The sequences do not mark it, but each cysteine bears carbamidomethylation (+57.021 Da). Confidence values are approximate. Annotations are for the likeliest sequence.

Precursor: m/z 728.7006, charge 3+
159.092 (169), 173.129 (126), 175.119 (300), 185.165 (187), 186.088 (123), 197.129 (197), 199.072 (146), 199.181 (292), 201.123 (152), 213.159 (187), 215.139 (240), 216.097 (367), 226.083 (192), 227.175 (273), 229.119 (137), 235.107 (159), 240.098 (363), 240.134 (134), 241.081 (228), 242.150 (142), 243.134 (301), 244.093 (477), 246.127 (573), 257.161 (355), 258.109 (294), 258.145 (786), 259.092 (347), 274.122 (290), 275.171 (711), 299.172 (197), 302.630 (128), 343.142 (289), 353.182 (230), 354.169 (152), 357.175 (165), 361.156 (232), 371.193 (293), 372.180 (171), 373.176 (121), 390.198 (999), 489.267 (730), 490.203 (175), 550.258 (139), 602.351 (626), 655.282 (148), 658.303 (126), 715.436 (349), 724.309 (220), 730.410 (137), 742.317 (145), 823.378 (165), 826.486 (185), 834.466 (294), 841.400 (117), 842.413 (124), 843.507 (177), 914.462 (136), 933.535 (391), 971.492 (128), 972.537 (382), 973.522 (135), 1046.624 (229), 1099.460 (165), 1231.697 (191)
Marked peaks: 275.17 -> y2, 390.20 -> y3, 489.27 -> y4, 602.35 -> y5, 715.44 -> y6, 972.54 -> y8, 274.12 -> b2, 361.16 -> b3, 742.32 -> b6, 841.40 -> b7, 257.16 -> y2-18, 258.15 -> y2-17, 373.18 -> y3-17, 343.14 -> b3-18, 724.31 -> b6-18, 823.38 -> b7-18, 246.13 -> a2, 173.13 -> int(LS-28), 185.17 -> int(LV-28), 199.18 -> int(LL-28), 201.12 -> int(LS), 213.16 -> int(LV), 215.14 -> int(EI-28), 216.10 -> int(DQ-28), 227.18 -> int(LL), 229.12 -> int(VE), 235.11 -> int(SF), 240.10 -> int(EQ-18), 241.08 -> int(EE-18), 242.15 -> int(QL), 243.13 -> int(EI), 244.09 -> int(DQ), 258.11 -> int(EQ), 259.09 -> int(EE), 353.18 -> int(IEQ-18), 354.17 -> int(EEI-18), 371.19 -> int(IEQ), 372.18 -> int(EEI)
Best hit: CLSFFSVEEIEQLLVDQK
Match confidence: confident, 99%
Modified residues: only the fixed ones | Elemental formula: C98H154N22O32S | Calculated mass: 2183.0820 Da | Share of listed intensity explained: 72% | Bonds covered: 10 of 17 | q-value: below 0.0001 | Residues whose order the peaks leave open: C1-L2, F4-S6, E8-I10, E11-Q12, Q17-K18

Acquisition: Material from Echinococcus multilocularis was analysed. Protein cleavage by trypsin. For these spectra the fragmentation method was HCD.